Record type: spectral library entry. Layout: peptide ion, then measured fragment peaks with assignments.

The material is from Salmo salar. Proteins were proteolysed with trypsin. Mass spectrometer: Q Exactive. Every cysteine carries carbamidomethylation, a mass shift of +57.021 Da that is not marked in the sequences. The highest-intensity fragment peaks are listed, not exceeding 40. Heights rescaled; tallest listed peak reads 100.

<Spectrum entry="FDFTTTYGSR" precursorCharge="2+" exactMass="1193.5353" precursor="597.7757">
<Mz>204.135 207.113 217.097 225.099 235.107 263.103 306.158 315.167 319.172 333.177 354.140 375.182 444.208 462.219 465.209 467.224 482.236 490.249 575.306 580.310 583.283 603.336 649.326 684.330 731.396 738.364 741.354 777.383 785.379 795.387 845.431 906.419 914.431 917.467 932.447 959.508 994.476 1047.473</Mz>
<rel>29.27 40.28 39.16 35.99 84.77 60.55 8.31 23.22 20.19 18.99 62.84 6.86 13.77 16.28 14.64 58.59 36.01 9.34 23.28 34.74 48.66 12.07 14.84 100.00 13.57 10.00 13.78 8.12 85.79 38.89 14.03 17.08 7.87 9.28 77.54 9.53 10.01 31.64</rel>
<assignment>"" "" "" "" "a2" "b2" "" "" "y3" "" "" "" "" "" "y4-NH3" "" "y4" "" "" "" "y5" "" "" "y6" "" "" "" "" "y7" "" "" "" "y8-H2O" "" "y8" "" "" "y9"</assignment>
</Spectrum>
Certainty: 0.99

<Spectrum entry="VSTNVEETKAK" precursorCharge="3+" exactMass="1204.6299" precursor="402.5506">
<Mz>154.086 159.113 185.081 186.124 197.129 216.097 225.043 230.150 242.660 270.182 285.122 288.192 295.104 303.130 342.128 346.243 354.131 447.292 575.373 576.330 604.486 685.472 687.372 705.380 804.441 918.481</Mz>
<rel>100.00 11.60 22.64 28.08 63.92 35.38 12.23 13.18 22.78 11.31 6.22 29.59 11.79 8.77 6.52 8.34 6.13 26.44 8.89 41.06 6.70 6.27 10.49 64.55 40.55 13.24</rel>
<assignment>"" "a2" "" "" "" "" "" "" "" "" "" "" "" "int. STN" "" "y3" "" "y4" "" "y5" "" "" "y6-H2O" "y6" "y7" "y8"</assignment>
</Spectrum>
Certainty: 0.99

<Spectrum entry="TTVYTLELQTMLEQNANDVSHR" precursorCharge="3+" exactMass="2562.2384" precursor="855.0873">
<Mz>171.113 175.107 185.092 203.103 215.139 235.144 242.150 243.133 279.134 284.160 300.156 302.172 312.180 344.181 360.139 371.191 399.211 498.280 507.243 527.209 545.218 613.301 617.257 716.324 727.347 787.370 798.384 912.427 1023.471 1040.486 1140.621 1151.508 1152.514 1169.526 1282.612 1413.656 1497.695 1514.696 1625.729 1642.781</Mz>
<rel>8.09 15.01 45.78 23.18 16.21 9.22 8.78 13.29 100.00 42.87 7.22 8.32 7.07 10.78 8.16 6.67 25.27 26.98 6.65 7.27 10.55 8.31 7.75 8.18 15.10 8.28 16.93 25.37 13.28 25.44 9.69 6.62 6.98 37.18 27.88 18.96 7.40 22.74 6.68 9.78</rel>
<assignment>"" "a2" "b2-H2O" "b2" "int. TL" "" "int. LQ" "int. LE" "" "b3-H2O" "" "b3" "y2" "int. TLE" "" "int. ELQ" "y3" "y4" "int. YTLE" "" "" "y5" "" "" "y6" "" "y7" "y8" "y9-NH3" "y9" "" "y10-H2O" "y10-NH3" "y10" "y11" "y12" "y13-NH3" "y13" "y14-NH3" "y14"</assignment>
</Spectrum>
Certainty: 0.99

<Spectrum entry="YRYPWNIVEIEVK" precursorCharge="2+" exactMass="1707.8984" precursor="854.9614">
<Mz>159.091 175.089 210.025 215.139 243.133 246.181 260.106 303.146 357.213 395.228 440.708 483.251 488.306 497.250 546.785 611.310 750.397 880.407 908.464 929.423 965.501 993.488 1006.522 1052.524 1064.559 1065.556 1092.569 1101.558 1129.434 1193.615 1221.607 1240.486 1252.598 1334.691 1394.579 1435.744 1436.736 1463.731 1534.809 1563.799</Mz>
<rel>18.27 18.93 37.89 33.18 23.72 45.12 27.93 14.38 20.47 12.03 11.69 15.93 16.85 29.22 12.40 14.64 11.69 34.35 13.71 12.08 21.22 29.49 11.60 27.81 13.93 14.23 25.73 14.31 11.96 19.31 100.00 11.68 12.73 14.95 19.73 29.22 31.93 59.23 12.47 11.62</rel>
<assignment>"imm. W" "" "" "int. EI-CO" "int. EI" "y2" "" "b2-NH3" "y3-H2O" "" "b6(2+)" "" "y4" "b7(2+)" "b8(2+)" "b9(2+)" "" "b6" "" "" "a7" "b7" "" "" "" "" "b8" "" "" "a9" "b9" "" "" "b10" "" "a11" "a11 13C" "b11" "" ""</assignment>
</Spectrum>
Certainty: 0.90

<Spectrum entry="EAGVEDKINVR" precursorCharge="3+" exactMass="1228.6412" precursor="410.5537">
<Mz>155.081 158.092 173.128 175.119 183.076 187.107 199.180 226.118 227.175 274.187 287.135 292.129 304.161 311.171 315.205 330.694 331.197 372.721 388.229 397.182 415.194 420.226 428.238 432.220 468.246 501.313 515.286 578.257 595.282 605.288 629.407 660.380 661.384 691.342 708.366 744.433 873.480</Mz>
<rel>6.58 3.34 3.37 18.16 5.34 7.50 33.79 3.82 5.49 3.01 3.18 4.86 4.57 4.51 6.61 2.67 3.41 3.99 15.30 2.40 4.39 1.88 12.42 12.81 2.29 17.13 3.13 4.54 100.00 4.37 7.44 4.43 5.34 1.60 31.62 5.25 5.02</rel>
<assignment>"" "y1-NH3" "" "y1" "b2-H2O" "" "" "" "" "y2" "" "" "" "" "y5(2+)" "" "" "y6(2+)" "y3" "" "" "" "y7-H2O(2+)" "" "" "y4" "y9(2+)" "" "" "" "y5" "" "" "" "" "y6" "y7"</assignment>
</Spectrum>
Certainty: 0.99